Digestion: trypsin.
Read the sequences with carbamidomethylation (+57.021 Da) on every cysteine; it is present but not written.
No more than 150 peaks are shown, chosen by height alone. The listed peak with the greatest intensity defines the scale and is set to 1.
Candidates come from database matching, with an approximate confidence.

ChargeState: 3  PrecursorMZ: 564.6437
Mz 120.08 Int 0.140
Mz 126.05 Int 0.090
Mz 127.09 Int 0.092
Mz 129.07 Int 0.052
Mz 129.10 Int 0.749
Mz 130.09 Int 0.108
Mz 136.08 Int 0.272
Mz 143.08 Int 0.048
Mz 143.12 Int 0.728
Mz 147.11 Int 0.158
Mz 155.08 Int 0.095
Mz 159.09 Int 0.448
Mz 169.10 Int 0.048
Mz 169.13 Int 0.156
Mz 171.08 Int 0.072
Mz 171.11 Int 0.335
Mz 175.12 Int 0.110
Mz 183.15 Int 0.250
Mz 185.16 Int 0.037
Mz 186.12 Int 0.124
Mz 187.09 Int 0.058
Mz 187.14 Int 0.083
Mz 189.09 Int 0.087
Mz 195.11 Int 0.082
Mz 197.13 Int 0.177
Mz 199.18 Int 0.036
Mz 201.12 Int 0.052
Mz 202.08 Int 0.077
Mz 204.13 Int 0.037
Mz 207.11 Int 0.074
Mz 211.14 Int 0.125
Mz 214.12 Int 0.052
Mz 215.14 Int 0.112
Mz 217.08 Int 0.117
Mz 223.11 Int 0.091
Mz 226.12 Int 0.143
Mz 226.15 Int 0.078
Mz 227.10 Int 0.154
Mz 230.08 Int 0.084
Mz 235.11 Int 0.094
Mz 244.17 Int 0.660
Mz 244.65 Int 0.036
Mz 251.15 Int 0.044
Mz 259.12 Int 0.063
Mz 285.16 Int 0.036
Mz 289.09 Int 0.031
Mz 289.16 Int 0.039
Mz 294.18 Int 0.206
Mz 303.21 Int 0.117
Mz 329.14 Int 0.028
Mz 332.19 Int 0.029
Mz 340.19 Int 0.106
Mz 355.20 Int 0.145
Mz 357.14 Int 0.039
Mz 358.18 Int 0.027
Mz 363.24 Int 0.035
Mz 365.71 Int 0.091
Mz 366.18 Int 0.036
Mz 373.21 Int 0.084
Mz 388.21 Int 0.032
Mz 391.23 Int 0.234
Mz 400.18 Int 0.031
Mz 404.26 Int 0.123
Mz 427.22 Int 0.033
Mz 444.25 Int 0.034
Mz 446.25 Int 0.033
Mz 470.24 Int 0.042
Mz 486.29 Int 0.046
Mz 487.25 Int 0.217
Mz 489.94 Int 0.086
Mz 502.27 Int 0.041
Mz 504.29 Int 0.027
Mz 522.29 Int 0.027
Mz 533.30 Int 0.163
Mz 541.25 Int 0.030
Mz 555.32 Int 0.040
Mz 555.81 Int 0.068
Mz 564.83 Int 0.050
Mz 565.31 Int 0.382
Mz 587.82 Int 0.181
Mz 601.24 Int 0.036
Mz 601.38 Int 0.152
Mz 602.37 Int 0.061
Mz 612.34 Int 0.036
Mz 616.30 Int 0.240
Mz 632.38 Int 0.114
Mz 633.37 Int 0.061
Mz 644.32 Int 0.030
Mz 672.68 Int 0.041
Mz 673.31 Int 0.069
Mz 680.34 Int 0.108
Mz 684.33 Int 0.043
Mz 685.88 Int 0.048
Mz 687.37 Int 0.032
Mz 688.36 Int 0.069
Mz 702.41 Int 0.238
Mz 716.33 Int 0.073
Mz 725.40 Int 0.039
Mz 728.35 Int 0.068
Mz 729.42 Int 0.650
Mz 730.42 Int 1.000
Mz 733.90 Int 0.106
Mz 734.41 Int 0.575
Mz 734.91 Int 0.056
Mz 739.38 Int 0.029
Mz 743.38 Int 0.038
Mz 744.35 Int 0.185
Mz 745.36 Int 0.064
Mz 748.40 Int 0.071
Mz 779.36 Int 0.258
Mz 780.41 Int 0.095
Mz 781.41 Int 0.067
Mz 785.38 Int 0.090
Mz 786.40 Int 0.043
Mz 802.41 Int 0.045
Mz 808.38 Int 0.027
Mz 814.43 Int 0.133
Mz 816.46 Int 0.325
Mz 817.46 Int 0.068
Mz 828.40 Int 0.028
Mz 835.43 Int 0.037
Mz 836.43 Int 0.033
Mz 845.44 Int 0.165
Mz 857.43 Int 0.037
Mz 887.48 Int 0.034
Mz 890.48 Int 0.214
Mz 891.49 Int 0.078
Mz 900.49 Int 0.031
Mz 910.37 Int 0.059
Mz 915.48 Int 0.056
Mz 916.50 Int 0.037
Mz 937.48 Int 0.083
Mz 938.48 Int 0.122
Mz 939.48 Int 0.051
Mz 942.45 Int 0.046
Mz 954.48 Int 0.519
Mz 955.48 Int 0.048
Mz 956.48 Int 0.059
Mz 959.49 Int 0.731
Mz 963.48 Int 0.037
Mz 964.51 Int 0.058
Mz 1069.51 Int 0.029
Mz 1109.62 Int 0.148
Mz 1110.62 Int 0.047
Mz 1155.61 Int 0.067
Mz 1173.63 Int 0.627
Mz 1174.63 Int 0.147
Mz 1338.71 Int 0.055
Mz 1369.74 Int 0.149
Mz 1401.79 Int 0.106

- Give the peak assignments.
  147.11 y1 +K, 303.21 y2 +R, 404.26 y3 +T, 533.30 y4 +E, 632.38 y5 +V, 816.46 y7 +SP, 1173.63 y10 +PLM[+15.9949], 1369.74 y12 +PV, 733.90 y13^2+ +P, 129.07 b2 +AG, 226.12 b3 +P, 729.42 b8, 963.48 b10 +M[+15.9949]S, 129.10 y1-18, 130.09 y1-17, 1109.62 y10-64, 1155.61 y10-18, 817.46 y7 13C, 1110.62 y10-64 13C, 1174.63 y10 13C

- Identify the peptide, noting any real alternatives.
  1) AGPPPVPLM[+15.9949]SPVETRK | 0.99
Apparently also in the isolation window: LHHLDLWYEQDPK (3+), giving 244.17 y2, 251.15 b2, 388.21 b3, 487.25 y4, 779.36 y6, 915.48 b7